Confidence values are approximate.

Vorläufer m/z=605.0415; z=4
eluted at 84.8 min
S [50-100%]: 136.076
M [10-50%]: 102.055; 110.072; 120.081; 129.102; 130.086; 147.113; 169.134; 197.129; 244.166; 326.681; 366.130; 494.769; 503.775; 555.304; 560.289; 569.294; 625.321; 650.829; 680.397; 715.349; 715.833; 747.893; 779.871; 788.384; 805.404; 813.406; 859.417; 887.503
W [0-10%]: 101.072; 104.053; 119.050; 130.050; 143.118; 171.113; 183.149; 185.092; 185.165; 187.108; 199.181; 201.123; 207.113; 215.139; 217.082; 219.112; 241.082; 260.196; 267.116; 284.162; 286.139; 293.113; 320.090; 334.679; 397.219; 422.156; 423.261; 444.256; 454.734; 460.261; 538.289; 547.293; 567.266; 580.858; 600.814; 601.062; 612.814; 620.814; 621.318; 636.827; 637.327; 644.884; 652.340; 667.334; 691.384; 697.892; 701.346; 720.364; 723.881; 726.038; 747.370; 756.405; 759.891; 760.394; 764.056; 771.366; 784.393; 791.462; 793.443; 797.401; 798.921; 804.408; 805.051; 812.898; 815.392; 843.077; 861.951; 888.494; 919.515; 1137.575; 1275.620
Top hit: DVAIRHVQSMYEEAYSDYLK (99%)
Elemental formula: C107H161N27O35S | Theoretical neutral mass: 2416.1369 Da | Mass error: -0.0 ppm | Protein: Tetraspanin-2 (Tspan2, Q922J6) | Protein's organism: Mus musculus | Order not shown by the fragments: D1-A3, I4-V7
Ions assigned:
mz,ion
101.07,imm(Q)
102.06,imm(E)
104.05,imm(M)
110.07,imm(H)
129.10,y1-18
130.09,y1-17
136.08,imm(Y)
143.12,internal VA-28
147.11,y1
171.11,internal VA
187.11,a2
260.20,y2
286.14,b3
293.11,internal YE
366.13,internal YSD
422.16,internal YEE
423.26,y3
460.26,b8^2
494.77,b9-18^2
503.78,b9^2
538.29,y4
560.29,b10-18^2
569.29,b10^2
625.32,y5
650.83,b11^2
715.35,b12^2
771.37,y6-17
779.87,b13^2
788.38,y6
791.46,b7
815.39,b14^2
859.42,y7
919.52,b8
1137.58,b10

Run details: In terms of species, the sample is from Mus musculus. Experimental condition: strain: C57BL/10J; extract: SDS lysate, MED FASP LysC and trypsin digest. Cleaved with trypsin. The fragmentation method was HCD, and the measurements were made on Q Exactive HF.